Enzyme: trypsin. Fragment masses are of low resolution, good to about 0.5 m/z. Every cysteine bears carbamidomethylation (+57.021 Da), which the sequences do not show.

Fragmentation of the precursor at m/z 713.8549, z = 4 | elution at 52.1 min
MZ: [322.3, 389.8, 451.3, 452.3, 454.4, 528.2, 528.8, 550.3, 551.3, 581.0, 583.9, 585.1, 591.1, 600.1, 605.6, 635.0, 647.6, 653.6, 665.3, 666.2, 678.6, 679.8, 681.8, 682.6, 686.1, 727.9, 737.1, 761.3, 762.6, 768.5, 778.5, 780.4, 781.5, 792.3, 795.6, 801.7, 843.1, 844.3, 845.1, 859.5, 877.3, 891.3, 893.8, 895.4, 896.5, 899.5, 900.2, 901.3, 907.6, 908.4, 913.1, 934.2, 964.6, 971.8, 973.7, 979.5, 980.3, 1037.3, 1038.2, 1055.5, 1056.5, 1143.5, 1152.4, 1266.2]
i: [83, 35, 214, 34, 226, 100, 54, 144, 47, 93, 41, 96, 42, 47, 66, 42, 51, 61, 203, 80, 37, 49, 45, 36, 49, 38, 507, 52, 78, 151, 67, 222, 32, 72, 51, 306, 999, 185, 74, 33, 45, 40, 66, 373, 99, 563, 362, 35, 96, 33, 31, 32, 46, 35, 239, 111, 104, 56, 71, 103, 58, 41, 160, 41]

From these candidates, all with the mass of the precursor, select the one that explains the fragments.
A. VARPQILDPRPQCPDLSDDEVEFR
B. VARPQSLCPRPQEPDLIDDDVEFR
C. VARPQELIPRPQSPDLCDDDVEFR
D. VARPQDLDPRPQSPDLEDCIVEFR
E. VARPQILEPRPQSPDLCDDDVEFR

E. Compare the matched b and y ions: 18 for A, 18 for B, 27 for C, 16 for D and 29 for E.

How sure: high
Interpreted peaks:
* 322.3 = y2 +FR
* 451.3 = y3 +E
* 550.3 = y4 +V
* 665.3 = y5 +D
* 780.4 = y6 +D
* 895.4 = y7 +D
* 1055.5 = y8 +C
* 528.2 = y8++
* 585.1 = y9++ +L
* 973.7 = y16++
* 1038.2 = y17++ +E
* 778.5 = b7
* 389.8 = b7++
* 907.6 = b8 +E
* 454.4 = b8++
* 581.0 = b10++ +PR
* 737.1 = b13++ +PQS
* 899.5 = b16++ +PDL
* 979.5 = b17++ +C
* 1152.4 = b20++ +DDD
* 768.5 = b20+++
* 801.7 = b21+++ +V
* 1266.2 = b22++ +E
* 877.3 = y7-H2O
* 843.1 = b15++ or y21+++
* 452.3 = y3 M+1
* 551.3 = y4 M+1
* 666.2 = y5 M+1
* 781.5 = y6 M+1
* 896.5 = y7 M+1
* 908.4 = b8 M+1
* 1056.5 = y8 M+1